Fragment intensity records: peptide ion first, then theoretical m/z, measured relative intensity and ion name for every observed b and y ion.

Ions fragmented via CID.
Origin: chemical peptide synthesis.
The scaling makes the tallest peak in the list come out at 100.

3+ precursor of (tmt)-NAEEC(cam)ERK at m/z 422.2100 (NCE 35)
147.113	4	y1
152.111	14	y2^2
296.647	71	y4^2
303.214	37	y2
344.213	41	b1
361.169	75	y5^2
415.250	69	b2
432.257	31	y3
461.208	4	y7^2
544.293	100	b3
559.759	53	b7^2
592.287	41	y4
673.335	41	b4
721.330	22	y5
833.366	2	b5
962.409	6	b6

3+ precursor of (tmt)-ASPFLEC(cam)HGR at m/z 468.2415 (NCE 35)
175.119	8	y1
185.103	5	y3^2
232.140	17	y2
265.119	28	y4^2
301.207	2	b1
329.640	9	y5^2
369.199	34	y3
386.182	60	y6^2
388.239	28	b2
459.716	25	y7^2
485.292	5	b3
508.243	5	y8^2
529.230	68	y4
551.759	26	y9^2
586.292	6	b8^2
614.803	18	b9^2
632.361	100	b4
658.273	65	y5
745.445	27	b5
771.357	21	y6
874.487	14	b6
918.425	1	y7
1034.518	3	b7

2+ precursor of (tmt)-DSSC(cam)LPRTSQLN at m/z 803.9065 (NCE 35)
345.197	59	b1
432.229	12	b2
519.261	11	b3
523.269	16	b7^2
544.779	5	y9^2
562.283	1	y5
573.792	10	b8^2
588.296	9	y10^2
617.308	10	b9^2
631.812	3	y11^2
679.292	53	b4
681.338	72	b10^2
718.384	6	y6
737.880	100	b11^2
792.376	58	b5
815.437	44	y7
889.429	6	b6
928.521	15	y8
1045.530	4	b7
1088.552	13	y9
1146.578	2	b8
1175.584	19	y10
1233.609	2	b9
1262.616	60	y11
1361.668	9	b10

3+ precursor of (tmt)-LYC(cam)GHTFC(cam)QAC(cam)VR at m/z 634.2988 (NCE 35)
274.187	2	y2
343.254	9	b1
397.176	5	y6^2
430.718	58	b5^2
434.218	16	y3
470.710	2	y7^2
481.242	56	b6^2
505.255	33	y4
506.318	19	b2
521.234	5	y8^2
554.776	12	b7^2
589.763	9	y9^2
618.274	5	y10^2
666.348	21	b3
698.821	26	b9^2
723.370	63	b4
734.339	12	b10^2
779.821	7	y12^2
793.344	100	y6
814.354	12	b11^2
860.429	23	b5
863.889	26	b12^2
940.413	77	y7
961.476	2	b6
1041.460	53	y8

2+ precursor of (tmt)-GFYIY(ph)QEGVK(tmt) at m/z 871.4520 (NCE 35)
287.192	17	b1
376.276	98	y1
434.260	65	b2
475.344	18	y2
532.366	100	y3
573.294	1	y7^2
597.323	95	b3
654.826	2	y8^2
661.408	32	y4
710.407	75	b4
728.360	2	y9^2
789.467	27	y5
953.437	35	b5
1032.496	66	y6
1081.496	30	b6
1145.581	61	y7
1210.538	99	b7
1267.560	29	b8
1308.644	68	y8
1366.628	81	b9
1455.712	16	y9

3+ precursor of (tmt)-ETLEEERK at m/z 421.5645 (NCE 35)
147.113	4	y1
152.111	6	y2^2
216.632	8	y3^2
281.153	20	y4^2
303.214	22	y2
345.674	20	y5^2
359.213	8	b1
402.217	14	y6^2
432.257	12	y3
452.740	8	y7^2
460.260	100	b2
558.790	24	b7^2
561.299	33	y4
573.345	47	b3
690.342	20	y5
702.387	27	b4
831.430	2	b5
960.472	8	b6